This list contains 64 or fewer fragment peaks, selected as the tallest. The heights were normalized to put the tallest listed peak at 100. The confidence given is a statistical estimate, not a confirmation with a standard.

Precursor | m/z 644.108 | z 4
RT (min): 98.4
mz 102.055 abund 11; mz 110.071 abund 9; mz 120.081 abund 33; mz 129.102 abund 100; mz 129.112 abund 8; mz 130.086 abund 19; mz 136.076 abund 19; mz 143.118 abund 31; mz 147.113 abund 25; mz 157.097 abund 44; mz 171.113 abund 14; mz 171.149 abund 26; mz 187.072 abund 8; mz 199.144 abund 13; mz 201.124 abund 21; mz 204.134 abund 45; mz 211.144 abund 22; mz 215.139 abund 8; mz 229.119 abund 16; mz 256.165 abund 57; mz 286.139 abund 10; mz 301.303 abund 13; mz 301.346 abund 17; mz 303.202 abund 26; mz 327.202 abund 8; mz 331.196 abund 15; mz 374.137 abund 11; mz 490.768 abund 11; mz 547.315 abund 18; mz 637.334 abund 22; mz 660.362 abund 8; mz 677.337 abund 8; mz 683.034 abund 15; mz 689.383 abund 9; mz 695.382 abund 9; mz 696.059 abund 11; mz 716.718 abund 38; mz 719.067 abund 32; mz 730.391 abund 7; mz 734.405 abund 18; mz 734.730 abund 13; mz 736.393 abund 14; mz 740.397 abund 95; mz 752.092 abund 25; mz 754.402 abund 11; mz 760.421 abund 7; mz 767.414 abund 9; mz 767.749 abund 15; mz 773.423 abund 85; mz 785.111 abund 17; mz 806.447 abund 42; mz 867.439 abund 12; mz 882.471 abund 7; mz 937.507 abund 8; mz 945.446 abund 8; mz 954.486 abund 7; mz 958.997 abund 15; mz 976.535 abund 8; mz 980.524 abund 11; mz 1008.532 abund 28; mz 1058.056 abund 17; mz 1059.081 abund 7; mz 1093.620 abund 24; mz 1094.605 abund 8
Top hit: GVVVATGDRTVM[Oxidation]GRIATLASGLEVGK
Chance of being right: 90%
Modified residues: oxidation on M12; Molecular formula: C109H193N33O36S; Calculated monoisotopic mass: 2572.4007 Da; Backbone bonds with an ion: 10 of 25; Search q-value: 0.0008; Source protein: Sodium/potassium-transporting ATPase subunit alpha-3 (Atp1a3, Q6PIC6); Protein's organism: Mus musculus; Observed mass: 2572.403 Da; Order not fixed by the main ion series: G1-V2, G7-L18, S20-E23
Identified fragments: 147.113 (y1) | 204.134 (y2) | 303.202 (y3) | 689.383 (y7) | 760.421 (y8) | 683.034 (y20^3) | 716.718 (y21^3) | 740.397 (y22^3) | 773.423 (y23^3) | 806.447 (y24^3) | 157.097 (b2) | 256.165 (b3) | 130.086 (y1-17) | 129.102 (a2) | 143.118 (int VA-28) | 171.113 (int VA) | 171.149 (int VV-28) | 199.144 (int VV) | 201.124 (int TV) | 215.139 (int TL) | 229.119 (int EV) | 286.139 (int EVG) | 102.055 (immonium E) | 129.112 (immonium R)
Likely co-fragmented peptide: THLRDMIILPEM[Oxidation]VGSMVGVYNGK (4+, m/z 644.83): 637.334 (y6) | 736.393 (y7) | 867.439 (y8) | 1093.620 (b9)

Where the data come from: Taxonomy: Mus musculus. The sample: strain: C57BL/10J; extract: SDS lysate, MED FASP LysC and trypsin digest. Enzyme used for proteolysis: trypsin. Spectra from Q Exactive HF, fragmentation method HCD.